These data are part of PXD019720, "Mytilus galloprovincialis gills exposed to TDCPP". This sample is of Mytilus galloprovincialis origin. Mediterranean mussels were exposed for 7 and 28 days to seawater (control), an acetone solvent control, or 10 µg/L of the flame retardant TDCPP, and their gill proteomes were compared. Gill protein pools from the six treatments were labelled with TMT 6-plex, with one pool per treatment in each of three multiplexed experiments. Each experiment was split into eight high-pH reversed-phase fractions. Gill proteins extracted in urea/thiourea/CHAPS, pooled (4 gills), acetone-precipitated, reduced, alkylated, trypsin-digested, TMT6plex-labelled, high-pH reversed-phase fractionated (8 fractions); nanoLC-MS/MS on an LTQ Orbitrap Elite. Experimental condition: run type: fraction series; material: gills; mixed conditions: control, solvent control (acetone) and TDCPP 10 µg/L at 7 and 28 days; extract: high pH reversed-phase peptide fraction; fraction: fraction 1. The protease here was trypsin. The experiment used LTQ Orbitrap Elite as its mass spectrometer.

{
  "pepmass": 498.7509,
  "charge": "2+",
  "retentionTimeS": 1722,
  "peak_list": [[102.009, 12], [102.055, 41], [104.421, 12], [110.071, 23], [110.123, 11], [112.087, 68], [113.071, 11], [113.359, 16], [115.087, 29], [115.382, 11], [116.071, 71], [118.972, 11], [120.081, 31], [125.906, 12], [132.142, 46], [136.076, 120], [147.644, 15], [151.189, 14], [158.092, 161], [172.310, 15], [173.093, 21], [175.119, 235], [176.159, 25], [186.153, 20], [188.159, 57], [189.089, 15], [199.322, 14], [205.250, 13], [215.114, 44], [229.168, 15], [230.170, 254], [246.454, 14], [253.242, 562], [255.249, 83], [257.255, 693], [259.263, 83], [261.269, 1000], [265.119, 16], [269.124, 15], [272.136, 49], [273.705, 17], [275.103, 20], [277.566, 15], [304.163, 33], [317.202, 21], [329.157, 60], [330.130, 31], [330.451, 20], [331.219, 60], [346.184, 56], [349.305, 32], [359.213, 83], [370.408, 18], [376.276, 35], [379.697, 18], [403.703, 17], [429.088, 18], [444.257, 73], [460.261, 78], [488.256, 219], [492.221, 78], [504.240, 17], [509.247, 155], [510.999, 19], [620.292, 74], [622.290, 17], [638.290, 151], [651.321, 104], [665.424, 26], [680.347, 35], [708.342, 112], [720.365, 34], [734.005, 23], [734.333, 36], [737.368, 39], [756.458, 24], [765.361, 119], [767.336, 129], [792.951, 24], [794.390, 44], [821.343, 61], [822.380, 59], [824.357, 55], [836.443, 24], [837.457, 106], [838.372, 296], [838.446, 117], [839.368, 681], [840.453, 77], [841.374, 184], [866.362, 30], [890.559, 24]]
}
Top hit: (+229.16)-EEYGGGR, firm
Modifications: a TMT 6/10/11-plex tag on the N-terminus
Molecular formula: C39[13C]4H66N11[15N]O15
Mass error: -0.3 ppm
Backbone bonds with an ion: 6 of 6
Source protein: Thioredoxin domain-containing protein 5 (MGAL_10B041593, A0A8B6BT38)
Position in protein: 489-495
Species: Mytilus galloprovincialis
Measured neutral mass: 995.487 Da
Order not fixed by the main ion series: none
What each peak is: [(175.119, "y1"), (346.184, "y4"), (509.247, "y5"), (638.290, "y6"), (359.213, "b1"), (488.256, "b2"), (651.321, "b3"), (708.342, "b4"), (765.361, "b5"), (822.380, "b6"), (158.092, "y1-NH3"), (215.114, "y2-NH3"), (272.136, "y3-NH3"), (329.157, "y4-NH3"), (492.221, "y5-NH3"), (331.219, "a1"), (460.261, "a2"), (680.347, "a4"), (737.368, "a5"), (794.390, "a6"), (102.055, "imm E"), (112.087, "imm R-NH3"), (136.076, "imm Y"), (230.170, "tag ion")]